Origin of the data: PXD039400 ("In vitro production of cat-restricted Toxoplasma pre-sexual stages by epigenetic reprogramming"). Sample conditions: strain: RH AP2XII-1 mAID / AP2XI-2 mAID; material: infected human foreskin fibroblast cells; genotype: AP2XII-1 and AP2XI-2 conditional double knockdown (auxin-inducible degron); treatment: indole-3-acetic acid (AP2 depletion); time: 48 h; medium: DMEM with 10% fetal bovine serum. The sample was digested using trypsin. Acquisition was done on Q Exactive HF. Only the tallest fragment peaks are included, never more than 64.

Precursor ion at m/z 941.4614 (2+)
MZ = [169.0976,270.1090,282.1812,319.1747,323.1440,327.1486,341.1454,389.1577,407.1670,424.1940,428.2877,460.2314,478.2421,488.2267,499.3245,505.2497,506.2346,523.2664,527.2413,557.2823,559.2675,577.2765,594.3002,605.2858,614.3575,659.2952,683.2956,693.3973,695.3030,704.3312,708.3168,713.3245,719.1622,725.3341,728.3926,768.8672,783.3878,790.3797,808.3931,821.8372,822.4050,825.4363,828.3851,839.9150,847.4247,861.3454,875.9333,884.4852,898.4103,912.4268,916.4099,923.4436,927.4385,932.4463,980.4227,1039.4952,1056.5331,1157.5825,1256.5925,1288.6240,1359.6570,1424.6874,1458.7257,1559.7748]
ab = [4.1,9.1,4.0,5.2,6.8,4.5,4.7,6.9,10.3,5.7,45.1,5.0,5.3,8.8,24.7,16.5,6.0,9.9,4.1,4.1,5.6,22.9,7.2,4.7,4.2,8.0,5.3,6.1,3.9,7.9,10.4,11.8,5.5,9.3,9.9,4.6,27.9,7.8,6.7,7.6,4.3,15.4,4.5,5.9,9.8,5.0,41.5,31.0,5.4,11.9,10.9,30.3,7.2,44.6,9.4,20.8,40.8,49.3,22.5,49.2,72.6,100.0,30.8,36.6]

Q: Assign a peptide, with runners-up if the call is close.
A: QGHTVAMTGDGVNDAPALK
Conf.: high
Alternative assignments: none in contention

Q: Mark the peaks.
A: int. AP (169.0976) | int. PAL (282.1812) | b3 (323.1440) | b4-NH3 (407.1670) | b4 (424.1940) | y4 (428.2877) | y5 (499.3245) | b5-H2O (505.2497) | b5-NH3 (506.2346) | b5 (523.2664) | b6-NH3 (577.2765) | b6 (594.3002) | y6 (614.3575) | b14-H2O²⁺ (683.2956) | b7-NH3 (708.3168) | b7 (725.3341) | y7 (728.3926) | y17-H2O²⁺ (839.9150) | y9 (884.4852) | b10-H2O (980.4227) | y11 (1056.5331) | y12 (1157.5825) | y13 (1288.6240) | y14 (1359.6570) | y15 (1458.7257) | y16 (1559.7748)